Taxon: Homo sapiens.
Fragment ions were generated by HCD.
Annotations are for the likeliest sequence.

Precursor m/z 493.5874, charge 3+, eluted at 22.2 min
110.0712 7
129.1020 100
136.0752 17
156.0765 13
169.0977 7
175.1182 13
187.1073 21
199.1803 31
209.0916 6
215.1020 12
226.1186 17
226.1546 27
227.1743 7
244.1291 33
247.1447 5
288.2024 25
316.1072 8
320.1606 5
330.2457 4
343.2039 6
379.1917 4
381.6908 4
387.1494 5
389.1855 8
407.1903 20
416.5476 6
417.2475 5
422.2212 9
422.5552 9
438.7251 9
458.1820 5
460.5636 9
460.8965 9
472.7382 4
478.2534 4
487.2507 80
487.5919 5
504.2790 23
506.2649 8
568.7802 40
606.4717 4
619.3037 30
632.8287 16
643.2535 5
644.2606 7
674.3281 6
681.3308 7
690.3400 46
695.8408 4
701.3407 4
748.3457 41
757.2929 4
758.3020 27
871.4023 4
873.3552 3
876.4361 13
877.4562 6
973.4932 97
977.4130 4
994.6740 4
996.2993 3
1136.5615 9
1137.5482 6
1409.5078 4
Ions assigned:
  175.1182 y1 +R
  288.2024 y2 +I
  417.2475 y3 +E
  504.2790 y4 +S
  619.3037 y5 +D
  748.3457 y6 +E
  876.4361 y7 +K
  438.7251 y7 2+
  973.4932 y8 +P
  487.2507 y8 2+
  1136.5615 y9 +Y
  568.7802 y9 2+
  632.8287 y10 2+ +K
  690.3400 y11 2+ +D
  460.5636 y11 3+
  215.1020 b2 +VD
  343.2039 b3 +K
  506.2649 b4 +Y
  244.1291 y4-NH3 2+
  478.2534 y8-H2O 2+
  681.3308 y11-H2O 2+
  422.2212 b7-NH3 2+
  187.1073 a2
  487.5919 parent-H2O 3+
  226.1546 internal-PK
  407.1903 internal-DKY
  136.0752 imm Y
  460.8965 y11 3+ isotope
Best candidate: VDKYPKEDSEIR
Estimated confidence: almost certain
Chemical formula: C64H103N17O23; Monoisotopic mass: 1477.7413 Da; Mass error: -0.6 ppm; Intensity explained: 64%; Bond coverage: 11 of 11; From protein: Ketohexokinase (KHK, P50053); Taxon: Homo sapiens; Observed mass: 1477.740 Da; Stretches of unproven order: none